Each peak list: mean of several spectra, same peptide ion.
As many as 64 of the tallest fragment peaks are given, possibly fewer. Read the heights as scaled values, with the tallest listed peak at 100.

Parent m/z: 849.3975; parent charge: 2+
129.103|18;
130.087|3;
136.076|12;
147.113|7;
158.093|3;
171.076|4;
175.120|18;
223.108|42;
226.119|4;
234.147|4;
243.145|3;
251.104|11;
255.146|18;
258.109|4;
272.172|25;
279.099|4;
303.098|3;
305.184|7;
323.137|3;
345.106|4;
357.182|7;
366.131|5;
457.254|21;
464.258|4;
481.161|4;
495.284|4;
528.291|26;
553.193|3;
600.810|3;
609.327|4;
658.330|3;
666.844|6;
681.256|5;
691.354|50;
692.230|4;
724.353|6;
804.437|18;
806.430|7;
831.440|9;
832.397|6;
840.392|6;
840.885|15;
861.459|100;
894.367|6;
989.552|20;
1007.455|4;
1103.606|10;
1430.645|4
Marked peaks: 136.08: Y immonium, 158.09: y_1-NH3, 175.12: y_1, 223.11: a_2, 226.12: QP internal, 243.15: NK internal, 251.10: b_2, 255.15: y_2-NH3, 272.17: y_2, 279.10: YD internal, 345.11: DDN internal, 366.13: b_3, 457.25: y_4, 481.16: b_4, 495.28: y_9²⁺, 528.29: y_5, 600.81: y_11-NH3²⁺, 609.33: y_11²⁺, 658.33: y_12-NH3²⁺, 666.84: y_12²⁺, 691.35: y_6, 692.23: b_6-NH3, 724.35: y_13²⁺, 804.44: y_7, 840.39: p-H2O²⁺, 840.89: p-NH3²⁺, 861.46: y_8, 894.37: b_8, 989.55: y_9, 1007.46: b_9, 1103.61: y_10, 1430.65: y_13-NH3
Suggested sequence: SYDDNNKGIYAGQPR
P(correct): 0.99
Modifications: none
Chemical formula: C72H108N22O26
Share of listed intensity explained: 83%
Bond coverage: 12 of 14
Order not fixed by the main ion series: S1-Y2, G12-Q13

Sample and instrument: Sample source (organism): Escherichia coli. The experiment used HCD for fragmentation.